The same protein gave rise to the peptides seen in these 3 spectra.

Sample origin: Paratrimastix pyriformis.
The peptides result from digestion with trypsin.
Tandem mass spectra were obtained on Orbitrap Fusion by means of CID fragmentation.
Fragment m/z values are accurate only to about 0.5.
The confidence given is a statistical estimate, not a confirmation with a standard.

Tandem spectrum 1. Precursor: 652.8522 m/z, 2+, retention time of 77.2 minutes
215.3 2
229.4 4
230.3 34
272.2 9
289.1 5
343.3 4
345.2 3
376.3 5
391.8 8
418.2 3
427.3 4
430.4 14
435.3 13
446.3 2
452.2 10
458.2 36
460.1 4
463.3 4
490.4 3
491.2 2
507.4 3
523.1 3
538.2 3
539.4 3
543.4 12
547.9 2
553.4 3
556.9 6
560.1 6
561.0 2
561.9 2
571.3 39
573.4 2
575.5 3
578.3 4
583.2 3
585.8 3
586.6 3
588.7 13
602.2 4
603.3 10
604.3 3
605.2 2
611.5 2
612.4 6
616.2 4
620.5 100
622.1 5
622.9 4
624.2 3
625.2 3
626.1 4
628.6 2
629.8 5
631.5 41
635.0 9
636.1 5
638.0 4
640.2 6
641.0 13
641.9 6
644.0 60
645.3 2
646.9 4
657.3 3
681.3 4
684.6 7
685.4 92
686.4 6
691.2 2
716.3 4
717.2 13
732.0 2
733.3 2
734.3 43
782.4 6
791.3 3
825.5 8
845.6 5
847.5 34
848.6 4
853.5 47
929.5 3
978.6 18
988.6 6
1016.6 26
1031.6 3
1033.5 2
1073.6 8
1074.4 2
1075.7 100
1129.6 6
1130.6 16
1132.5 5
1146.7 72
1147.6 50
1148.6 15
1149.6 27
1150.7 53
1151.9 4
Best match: [TMT6plex]-PMLNPAYGGR
Estimated confidence: 99%
Other contenders: none found
Identified fragments: 685.4 b4; 644.0 precursor-H2O 2+; 853.5 b6; 734.3 y7; 571.3 b3; 458.2 b2; 847.5 y8; 1016.6 b7; 978.6 y9; 1130.6 b9; 435.3 y4-NH3; 717.2 y7-NH3; 543.4 a3; 603.3 y6-NH3; 452.2 y4; 272.2 y3-NH3; 825.5 a6; 1073.6 b8; 988.6 a7; 686.4 b4 M+1; 782.4 b5; 289.1 y3; 848.6 y8 M+1; 657.3 a4; 604.3 y6-NH3 M+1; 553.4 b3-H2O

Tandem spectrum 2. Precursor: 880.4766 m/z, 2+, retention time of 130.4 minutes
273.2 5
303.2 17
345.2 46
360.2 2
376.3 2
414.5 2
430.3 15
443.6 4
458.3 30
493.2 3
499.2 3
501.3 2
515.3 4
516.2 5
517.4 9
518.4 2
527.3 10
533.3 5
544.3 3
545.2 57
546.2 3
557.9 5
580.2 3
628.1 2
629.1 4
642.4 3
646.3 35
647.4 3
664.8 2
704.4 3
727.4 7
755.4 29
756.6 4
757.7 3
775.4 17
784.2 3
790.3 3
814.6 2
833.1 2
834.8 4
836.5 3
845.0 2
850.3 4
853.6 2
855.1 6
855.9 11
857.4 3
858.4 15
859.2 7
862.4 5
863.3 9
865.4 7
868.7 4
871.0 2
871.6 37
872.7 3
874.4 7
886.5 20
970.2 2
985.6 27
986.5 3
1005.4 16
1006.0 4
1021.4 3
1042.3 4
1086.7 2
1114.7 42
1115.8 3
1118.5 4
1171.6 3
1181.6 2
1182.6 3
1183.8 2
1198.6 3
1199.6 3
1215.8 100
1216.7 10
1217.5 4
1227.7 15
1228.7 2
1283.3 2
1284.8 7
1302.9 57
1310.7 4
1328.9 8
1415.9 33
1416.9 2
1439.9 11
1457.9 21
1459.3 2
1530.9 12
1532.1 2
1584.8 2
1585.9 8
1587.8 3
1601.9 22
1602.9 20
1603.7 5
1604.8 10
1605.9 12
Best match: [TMT6plex]-DLSPIMVELTEQR
Estimated confidence: 99%
Other contenders: none found
Identified fragments: 1215.8 y10; 545.2 b3; 1302.9 y11; 345.2 b1; 1114.7 b8; 871.6 precursor-H2O 2+; 646.3 y5; 1415.9 y12; 458.3 b2; 755.4 b5; 985.6 b7; 1457.9 b11; 886.5 b6; 775.4 y6; 303.2 y2; 1005.4 y8; 430.3 a2; 1227.7 b9; 1439.9 b11-H2O; 527.3 b3-H2O; 1216.7 y10 M+1; 517.4 a3; 1328.9 b10; 1585.9 b12; 874.4 y7; 1284.8 y11-H2O; 533.3 y4; 516.2 y4-NH3; 1118.5 y9; 1310.7 b10-H2O; 515.3 y4-H2O; 868.7 b6-H2O; 756.6 b5 M+1; 546.2 b3 M+1; 642.4 b4; 1198.6 y10-NH3; 857.4 y7-NH3; 1199.6 y10-NH3 M+1; 647.4 y5 M+1; 986.5 b7 M+1; 1115.8 b8 M+1; 1228.7 b9 M+1; 1416.9 y12 M+1

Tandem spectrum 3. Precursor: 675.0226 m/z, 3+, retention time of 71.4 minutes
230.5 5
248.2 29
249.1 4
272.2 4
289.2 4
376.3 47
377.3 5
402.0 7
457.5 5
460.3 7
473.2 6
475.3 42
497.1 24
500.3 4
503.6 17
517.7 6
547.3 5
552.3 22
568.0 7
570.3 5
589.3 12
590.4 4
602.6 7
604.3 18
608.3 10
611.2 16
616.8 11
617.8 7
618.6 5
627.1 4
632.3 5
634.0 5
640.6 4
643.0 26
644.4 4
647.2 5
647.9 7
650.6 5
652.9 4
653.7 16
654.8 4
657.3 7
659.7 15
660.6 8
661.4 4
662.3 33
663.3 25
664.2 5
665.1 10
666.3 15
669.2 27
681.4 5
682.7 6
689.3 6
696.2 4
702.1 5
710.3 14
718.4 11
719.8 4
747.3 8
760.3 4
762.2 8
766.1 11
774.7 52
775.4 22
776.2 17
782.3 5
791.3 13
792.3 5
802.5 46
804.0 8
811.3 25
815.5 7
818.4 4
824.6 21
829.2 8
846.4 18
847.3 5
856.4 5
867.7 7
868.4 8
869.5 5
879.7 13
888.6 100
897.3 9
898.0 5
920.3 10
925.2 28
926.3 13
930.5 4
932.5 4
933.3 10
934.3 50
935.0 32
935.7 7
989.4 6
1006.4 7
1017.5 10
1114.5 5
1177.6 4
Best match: [TMT6plex]-SSVEGISQC[Carbamidomethyl]QNEVK[TMT6plex]
Estimated confidence: 99%
Other contenders: none found
Identified fragments: 774.7 b12 2+; 376.3 y1; 802.5 b6; 475.3 y2; 669.2 precursor-H2O 3+; 824.6 b13 2+; 846.4 y5; 604.3 y3; 653.7 b10 2+; 611.2 y8 2+; 710.3 b11 2+; 589.3 b9 2+; 718.4 y4; 1017.5 b8; 568.0 y7 2+; 1006.4 y6; 689.3 b5; 847.3 y5 M+1; 377.3 y1 M+1; 632.3 b4; 1177.6 b9; 289.2 a1

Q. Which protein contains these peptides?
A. Endoplasmic reticulum-Golgi intermediate compartment protein 3 (PAPYR_286, A0ABQ8UZP4).

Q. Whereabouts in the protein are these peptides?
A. SSVEGISQCQNEVK (204-217), PMLNPAYGGR (246-255), DLSPIMVELTEQR (350-362).

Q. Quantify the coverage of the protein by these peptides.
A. They cover 9% of the protein, 37 of its 407 residues.